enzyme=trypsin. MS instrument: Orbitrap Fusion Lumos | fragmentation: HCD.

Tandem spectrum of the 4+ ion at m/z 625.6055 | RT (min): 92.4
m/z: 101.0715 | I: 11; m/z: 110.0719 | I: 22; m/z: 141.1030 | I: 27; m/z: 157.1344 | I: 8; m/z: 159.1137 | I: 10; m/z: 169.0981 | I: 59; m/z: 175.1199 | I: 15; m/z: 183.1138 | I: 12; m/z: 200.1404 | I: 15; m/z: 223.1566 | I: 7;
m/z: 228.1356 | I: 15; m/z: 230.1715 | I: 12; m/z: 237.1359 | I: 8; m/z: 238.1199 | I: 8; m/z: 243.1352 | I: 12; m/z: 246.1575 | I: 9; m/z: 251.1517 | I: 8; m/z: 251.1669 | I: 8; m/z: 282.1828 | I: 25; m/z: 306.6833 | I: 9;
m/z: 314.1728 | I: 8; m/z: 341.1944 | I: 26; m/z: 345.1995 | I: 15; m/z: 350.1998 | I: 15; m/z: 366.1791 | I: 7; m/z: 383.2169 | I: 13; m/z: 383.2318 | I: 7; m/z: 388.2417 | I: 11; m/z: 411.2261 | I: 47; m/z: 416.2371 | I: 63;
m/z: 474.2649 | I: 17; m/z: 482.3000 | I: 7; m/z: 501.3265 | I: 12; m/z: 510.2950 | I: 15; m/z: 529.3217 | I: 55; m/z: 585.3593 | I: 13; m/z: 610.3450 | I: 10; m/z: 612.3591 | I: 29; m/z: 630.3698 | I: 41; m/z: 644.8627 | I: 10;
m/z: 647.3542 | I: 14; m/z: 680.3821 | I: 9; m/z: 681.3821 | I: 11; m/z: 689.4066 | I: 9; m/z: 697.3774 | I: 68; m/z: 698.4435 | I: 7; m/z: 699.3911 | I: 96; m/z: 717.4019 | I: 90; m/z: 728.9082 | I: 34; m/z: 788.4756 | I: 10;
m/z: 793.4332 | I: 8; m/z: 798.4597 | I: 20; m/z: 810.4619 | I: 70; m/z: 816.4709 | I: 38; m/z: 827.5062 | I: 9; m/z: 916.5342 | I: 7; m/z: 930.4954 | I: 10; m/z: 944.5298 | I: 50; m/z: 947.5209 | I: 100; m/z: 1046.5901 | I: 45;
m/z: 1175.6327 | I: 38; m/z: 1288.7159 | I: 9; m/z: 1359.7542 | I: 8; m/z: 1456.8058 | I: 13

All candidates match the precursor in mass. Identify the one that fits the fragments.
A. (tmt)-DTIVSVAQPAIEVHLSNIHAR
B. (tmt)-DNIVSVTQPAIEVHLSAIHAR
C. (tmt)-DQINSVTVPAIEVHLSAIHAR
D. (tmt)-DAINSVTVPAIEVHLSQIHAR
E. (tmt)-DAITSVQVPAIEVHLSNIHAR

Pick E, (tmt)-DAITSVQVPAIEVHLSNIHAR.

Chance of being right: 0.99
Annotation: {"y1": 175.1199, "y2": 246.1575, "y3": 383.2169, "y5": 610.3450, "y6": 697.3774, "y7": 810.4619, "y8": 947.5209, "y8++": 474.2649, "y9": 1046.5901, "y10": 1175.6327, "y11": 1288.7159, "y11++": 644.8627, "y12": 1359.7542, "y12++": 680.3821, "y13": 1456.8058, "y13++": 728.9082, "b1": 345.1995, "b2": 416.2371, "b3": 529.3217, "b4": 630.3698, "b5": 717.4019, "b6": 816.4709, "b7": 944.5298, "y7-NH3": 793.4332, "y8-NH3": 930.4954, "b4-H2O": 612.3591, "b5-H2O": 699.3911, "b6-H2O": 798.4597, "a2": 388.2417, "a3": 501.3265, "a5": 689.4066, "a6": 788.4756, "a7": 916.5342, "int. PA-CO": 141.1030, "int. PA": 169.0981, "int. VQ-CO": 200.1404, "int. HL-CO": 223.1566, "int. VQ": 228.1356, "int. VH": 237.1359, "int. IE": 243.1352, "int. HL": 251.1517, "int. PAI": 282.1828, "int. AIE": 314.1728, "int. EVH": 366.1791, "int. PAIE": 411.2261, "int. PAIEV": 510.2950, "int. PAIEVH": 647.3542, "immonium Q": 101.0715, "immonium H": 110.0719, "whole tag": 230.1715}